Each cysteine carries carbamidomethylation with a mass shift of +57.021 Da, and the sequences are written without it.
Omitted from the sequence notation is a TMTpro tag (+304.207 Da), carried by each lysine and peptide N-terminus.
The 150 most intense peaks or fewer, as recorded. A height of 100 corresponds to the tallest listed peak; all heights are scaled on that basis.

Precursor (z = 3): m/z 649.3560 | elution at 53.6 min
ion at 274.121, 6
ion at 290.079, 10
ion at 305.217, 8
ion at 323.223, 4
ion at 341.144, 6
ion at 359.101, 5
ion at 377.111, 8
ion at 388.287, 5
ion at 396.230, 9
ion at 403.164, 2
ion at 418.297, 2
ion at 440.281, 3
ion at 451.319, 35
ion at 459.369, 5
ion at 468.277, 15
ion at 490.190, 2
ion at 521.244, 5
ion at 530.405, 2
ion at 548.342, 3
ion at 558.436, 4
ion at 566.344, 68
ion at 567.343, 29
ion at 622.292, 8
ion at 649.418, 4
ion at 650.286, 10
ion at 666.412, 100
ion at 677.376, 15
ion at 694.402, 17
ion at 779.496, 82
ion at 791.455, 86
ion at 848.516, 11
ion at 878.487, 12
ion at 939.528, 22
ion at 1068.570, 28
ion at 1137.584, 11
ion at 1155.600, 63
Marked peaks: 451.319 [y1]; 566.344 [y2]; 694.402 [y3]; 791.455 [y4]; 396.230 [y4(2+)]; 878.487 [y5]; 468.277 [b1]; 666.412 [b3]; 779.496 [b4]; 939.528 [b5]; 1068.570 [b6]; 1155.600 [b7]; 677.376 [y3-NH3]; 1137.584 [b7-H2O]; 440.281 [a1]; 274.121 [internal-LC]; 290.079 [internal-CE]; 341.144 [internal-PQD]; 359.101 [internal-CES-H2O]; 377.111 [internal-CES]; 403.164 [internal-LCE]; 567.343 [y2 13C]
Candidate: YVVLCESPQDK (confidence 99%)
Chemical formula: C74[13C]14H142N16[15N]4O26S; Precursor mass error: -0.7 ppm; Share of listed intensity explained: 90%; Bond coverage: 9 of 10; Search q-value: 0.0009; Species: Homo sapiens; Observed mass: 1945.046 Da

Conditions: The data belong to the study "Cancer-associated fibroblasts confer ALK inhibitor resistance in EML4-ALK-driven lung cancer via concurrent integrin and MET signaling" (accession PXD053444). In terms of species, the sample is from Homo sapiens. The sample: run type: fraction series; extract: whole proteome (no phospho-enrichment); tmt channels: vehicle (DMSO) or ALK inhibitor (AL1), monoculture or coculture with fibroblasts, 4 replicates each; fraction: 15. The protein sample was treated with trypsin for digestion. The mass spectrometer used for acquisition was Q Exactive.